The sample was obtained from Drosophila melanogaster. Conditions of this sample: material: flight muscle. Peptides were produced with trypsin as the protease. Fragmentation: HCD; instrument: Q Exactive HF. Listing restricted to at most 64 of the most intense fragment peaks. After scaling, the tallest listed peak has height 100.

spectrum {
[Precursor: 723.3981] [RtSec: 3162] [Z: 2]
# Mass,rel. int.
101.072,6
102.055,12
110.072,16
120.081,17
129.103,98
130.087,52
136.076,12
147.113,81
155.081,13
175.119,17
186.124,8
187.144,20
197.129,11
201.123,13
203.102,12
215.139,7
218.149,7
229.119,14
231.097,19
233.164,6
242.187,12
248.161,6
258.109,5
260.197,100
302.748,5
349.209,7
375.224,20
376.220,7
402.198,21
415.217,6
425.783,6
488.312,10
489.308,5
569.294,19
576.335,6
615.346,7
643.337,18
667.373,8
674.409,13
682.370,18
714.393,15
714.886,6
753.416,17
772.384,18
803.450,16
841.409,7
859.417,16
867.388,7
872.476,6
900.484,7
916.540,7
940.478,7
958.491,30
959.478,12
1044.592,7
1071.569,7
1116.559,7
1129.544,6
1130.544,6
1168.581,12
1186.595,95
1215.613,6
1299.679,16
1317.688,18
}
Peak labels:
  147.113 y(1) +K
  260.197 y(2) +I
  375.224 y(3) +D
  488.312 y(4) +L
  674.409 y(6) +SV
  803.450 y(7) +E
  916.540 y(8) +I
  1044.592 y(9) +Q
  1317.688 y(12) +GTD
  186.124 b(2) +KG
  402.198 b(4) +TD
  643.337 b(6) +QI
  772.384 b(7) +E
  859.417 b(8) +S
  958.491 b(9) +V
  1071.569 b(10) +L
  1186.595 b(11) +D
  1299.679 b(12) +I
  129.103 y(1)-H2O
  130.087 y(1)-NH3
  242.187 y(2)-H2O
  841.409 b(8)-H2O
  940.478 b(9)-H2O
  1168.581 b(11)-H2O
  615.346 a(6)
  714.393 precursor-H2O^2
  714.886 precursor-NH3^2
  201.123 internal-LD-CO
  229.119 internal-LD
  415.217 internal-SVLD
  101.072 imm(Q)
  102.055 imm(E)
Plausible peptides: {"KGTDQIESVLDIK": "99%"}
PTMs: none | Mass error: +3.0 ppm | Backbone bonds with an ion: 11 of 12 | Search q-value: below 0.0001 | Protein: Protein Obscurin (Obsc, A8DYP0) | Protein positions: 2174-2186 | Protein's organism: Drosophila melanogaster | Order not shown by the fragments: T3-D4